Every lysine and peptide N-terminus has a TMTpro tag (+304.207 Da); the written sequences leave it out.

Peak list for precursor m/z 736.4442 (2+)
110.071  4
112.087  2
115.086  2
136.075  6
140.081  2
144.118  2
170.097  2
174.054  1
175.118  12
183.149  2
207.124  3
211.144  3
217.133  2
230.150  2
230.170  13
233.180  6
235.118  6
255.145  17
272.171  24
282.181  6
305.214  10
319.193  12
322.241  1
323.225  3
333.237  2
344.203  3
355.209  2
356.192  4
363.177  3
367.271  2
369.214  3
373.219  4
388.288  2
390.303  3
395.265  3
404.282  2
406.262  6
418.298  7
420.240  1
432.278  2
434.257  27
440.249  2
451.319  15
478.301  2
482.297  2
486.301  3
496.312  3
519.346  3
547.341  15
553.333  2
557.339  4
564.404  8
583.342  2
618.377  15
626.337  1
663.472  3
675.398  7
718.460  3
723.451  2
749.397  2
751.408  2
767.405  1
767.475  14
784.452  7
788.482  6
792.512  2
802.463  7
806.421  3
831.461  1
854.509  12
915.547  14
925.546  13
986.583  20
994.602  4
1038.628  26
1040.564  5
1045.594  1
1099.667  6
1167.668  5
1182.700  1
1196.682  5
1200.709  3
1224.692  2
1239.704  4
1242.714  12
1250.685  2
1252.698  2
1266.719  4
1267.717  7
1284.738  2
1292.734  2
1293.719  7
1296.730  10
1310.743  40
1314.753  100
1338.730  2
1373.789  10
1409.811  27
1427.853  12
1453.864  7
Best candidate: ELASPLALTPR, probability 0.99
Share of listed intensity explained: 40%; Backbone bonds with an ion: 10 of 10; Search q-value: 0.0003; Protein: Nuclear pore membrane glycoprotein 210 (Nup210, Q9QY81); Position in protein: 1836-1846; Taxon: Mus musculus; Order not fixed by the main ion series: none
Marked peaks: R-NH3 immonium at 112.087, y1 at 175.118, y2-NH3 at 255.145, y2 at 272.171, int. PLA at 282.181, tag ion at 305.214, y3-H2O at 355.209, y3-NH3 at 356.192, int. LASP at 369.214, y3 at 373.219, int. PLAL at 395.265, a1 at 406.262, b1 at 434.257, y4 at 486.301, int. PLALT at 496.312, a2 at 519.346, b2 at 547.341, y5 at 557.339, b3 at 618.377, y7 at 767.475, b5-H2O at 784.452, b5 at 802.463, y8 at 854.509, b6 at 915.547, y9 at 925.546, b7 at 986.583, y10 at 1038.628, b8 at 1099.667, b9-H2O at 1182.700, b9 at 1200.709

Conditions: Species: Mus musculus. Digest: trypsin. Instrument used: Orbitrap Fusion Lumos.